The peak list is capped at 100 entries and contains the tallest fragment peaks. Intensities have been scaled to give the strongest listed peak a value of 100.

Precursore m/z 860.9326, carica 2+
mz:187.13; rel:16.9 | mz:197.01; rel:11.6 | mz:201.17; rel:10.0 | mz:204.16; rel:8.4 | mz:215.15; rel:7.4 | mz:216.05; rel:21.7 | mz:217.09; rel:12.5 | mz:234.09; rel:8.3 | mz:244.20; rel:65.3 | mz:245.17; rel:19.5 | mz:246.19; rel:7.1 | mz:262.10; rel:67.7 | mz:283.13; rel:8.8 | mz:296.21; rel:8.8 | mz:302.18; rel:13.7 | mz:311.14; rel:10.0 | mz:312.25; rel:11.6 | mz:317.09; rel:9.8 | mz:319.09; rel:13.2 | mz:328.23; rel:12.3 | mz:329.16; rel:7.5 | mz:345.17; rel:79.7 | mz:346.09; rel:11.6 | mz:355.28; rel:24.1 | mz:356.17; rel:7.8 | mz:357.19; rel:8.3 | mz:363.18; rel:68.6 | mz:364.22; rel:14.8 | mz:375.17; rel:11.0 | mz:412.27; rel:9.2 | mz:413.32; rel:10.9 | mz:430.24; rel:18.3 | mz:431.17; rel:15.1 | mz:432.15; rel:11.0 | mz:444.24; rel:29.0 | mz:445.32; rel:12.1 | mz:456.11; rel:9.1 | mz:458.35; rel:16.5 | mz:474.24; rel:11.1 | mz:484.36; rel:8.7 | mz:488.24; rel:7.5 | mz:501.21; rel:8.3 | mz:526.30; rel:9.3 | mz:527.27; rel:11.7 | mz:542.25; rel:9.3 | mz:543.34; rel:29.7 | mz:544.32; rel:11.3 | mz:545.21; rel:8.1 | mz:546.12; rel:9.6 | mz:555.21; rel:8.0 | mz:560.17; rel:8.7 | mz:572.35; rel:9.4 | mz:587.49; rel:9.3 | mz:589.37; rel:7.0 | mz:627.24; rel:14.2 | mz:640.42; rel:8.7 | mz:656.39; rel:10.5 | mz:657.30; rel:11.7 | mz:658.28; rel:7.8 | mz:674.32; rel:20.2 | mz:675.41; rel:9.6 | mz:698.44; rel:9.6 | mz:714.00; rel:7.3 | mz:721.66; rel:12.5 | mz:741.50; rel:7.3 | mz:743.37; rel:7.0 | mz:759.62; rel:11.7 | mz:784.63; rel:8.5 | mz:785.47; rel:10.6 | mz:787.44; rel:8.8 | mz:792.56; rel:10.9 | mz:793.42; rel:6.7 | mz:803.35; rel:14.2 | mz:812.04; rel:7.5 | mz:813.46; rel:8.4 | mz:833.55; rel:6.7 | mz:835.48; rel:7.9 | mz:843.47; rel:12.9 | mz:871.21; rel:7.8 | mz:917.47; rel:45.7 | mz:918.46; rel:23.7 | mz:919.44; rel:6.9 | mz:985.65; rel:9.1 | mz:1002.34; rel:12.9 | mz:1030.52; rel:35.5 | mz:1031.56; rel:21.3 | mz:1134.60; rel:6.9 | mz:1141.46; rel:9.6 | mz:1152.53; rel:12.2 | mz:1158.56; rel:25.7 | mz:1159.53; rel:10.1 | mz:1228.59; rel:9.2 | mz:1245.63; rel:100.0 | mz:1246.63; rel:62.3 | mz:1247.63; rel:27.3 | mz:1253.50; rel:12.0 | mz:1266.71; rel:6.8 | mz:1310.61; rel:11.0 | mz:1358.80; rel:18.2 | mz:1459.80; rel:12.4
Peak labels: 244.20 (y2 +PK) | 444.24 (y4 +AE) | 543.34 (y5 +V) | 803.35 (y7 +EM) | 917.47 (y8 +N) | 1030.52 (y9 +I) | 1158.56 (y10 +Q) | 1245.63 (y11 +S) | 1358.80 (y12 +I) | 1459.80 (y13 +T) | 262.10 (b2 +FN) | 363.18 (b3 +T) | 526.30 (y5-NH3) | 656.39 (y6-H2O) | 657.30 (y6-NH3) | 1228.59 (y11-NH3) | 345.17 (b3-H2O) | 234.09 (a2) | 674.32 (y6 or b6-NH3) | 787.44 (b7-NH3 or y14++) | 364.22 (b3 isotope) | 445.32 (y4 isotope) | 544.32 (y5 isotope) | 1031.56 (y9 isotope) | 1159.53 (y10 isotope) | 1246.63 (y11 isotope)
Peptide: FNTISQINEMVAEPK [99%]
Modifications: none; Precursor mass error: +0.3 ppm; Share of listed intensity explained: 50%; Bond coverage: 10 of 14; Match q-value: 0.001; Neutral mass: 1719.851 Da; Cleavage: one end was not made by the enzyme; Order not shown by the fragments: F1-N2, E9-M10, A12-E13, P14-K15

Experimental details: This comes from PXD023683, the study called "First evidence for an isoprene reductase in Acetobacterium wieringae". Digestion enzyme: trypsin. Run on Orbitrap Fusion Lumos, fragmented with HCD. Expect fragment mass errors of up to 0.5 m/z.